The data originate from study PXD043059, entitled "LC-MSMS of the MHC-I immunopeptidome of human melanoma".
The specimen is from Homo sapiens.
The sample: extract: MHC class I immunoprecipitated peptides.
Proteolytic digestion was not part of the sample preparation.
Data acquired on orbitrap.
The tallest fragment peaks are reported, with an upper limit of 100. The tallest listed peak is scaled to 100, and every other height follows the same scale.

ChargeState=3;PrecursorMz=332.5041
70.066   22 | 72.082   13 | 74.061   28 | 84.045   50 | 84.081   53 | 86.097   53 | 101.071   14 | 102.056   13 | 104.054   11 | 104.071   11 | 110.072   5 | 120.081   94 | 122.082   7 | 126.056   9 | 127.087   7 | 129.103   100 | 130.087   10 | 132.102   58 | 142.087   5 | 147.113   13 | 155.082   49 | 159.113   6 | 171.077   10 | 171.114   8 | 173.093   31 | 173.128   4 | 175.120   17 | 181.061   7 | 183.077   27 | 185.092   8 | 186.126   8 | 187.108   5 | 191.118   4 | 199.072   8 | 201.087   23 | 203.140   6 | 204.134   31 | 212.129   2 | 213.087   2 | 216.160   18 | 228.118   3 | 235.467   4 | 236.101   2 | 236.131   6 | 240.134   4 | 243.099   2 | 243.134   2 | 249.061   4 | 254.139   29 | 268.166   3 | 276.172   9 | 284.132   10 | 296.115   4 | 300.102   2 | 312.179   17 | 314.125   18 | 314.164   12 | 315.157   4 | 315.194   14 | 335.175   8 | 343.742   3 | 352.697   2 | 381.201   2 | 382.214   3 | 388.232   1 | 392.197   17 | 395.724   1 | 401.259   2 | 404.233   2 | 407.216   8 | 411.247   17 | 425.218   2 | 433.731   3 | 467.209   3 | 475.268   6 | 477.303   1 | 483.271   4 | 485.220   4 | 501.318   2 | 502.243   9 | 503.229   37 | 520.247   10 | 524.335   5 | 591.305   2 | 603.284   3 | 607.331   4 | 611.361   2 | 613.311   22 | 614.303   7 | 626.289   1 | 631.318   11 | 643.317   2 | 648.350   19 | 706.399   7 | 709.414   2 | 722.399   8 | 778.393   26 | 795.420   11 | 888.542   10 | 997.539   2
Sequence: EAFKQGMGK [0.99]
Chemical formula: C43H70N12O13S | Precursor error: -0.1 ppm | Cleavages seen: 7 of 8 | Organism: Homo sapiens | Precursor neutral mass: 994.490 Da
Fragment matches: 129.103: y1-18; 120.081: Imm-F; 84.081: Imm-K-17; 84.045: Imm-E-18; 503.229: y5-17; 173.093: a2; 204.134: y2; 74.061: y1(2+); 183.077: b2-18; 778.393: y7-17; 201.087: b2; 648.350: y6; 392.197: y4; 101.071: Imm-Q; 147.113: y1; 102.056: a1; 631.318: y6-17; 104.054: Imm-M; 795.420: y7; 130.087: y1-17; 186.126: y2-18; 335.175: y3; 475.268: internal-AFKQ; 187.108: y2-17; 433.731: y8(2+); 643.317: b6-18; 404.233: internal-FKQ; 425.218: y8-17(2+)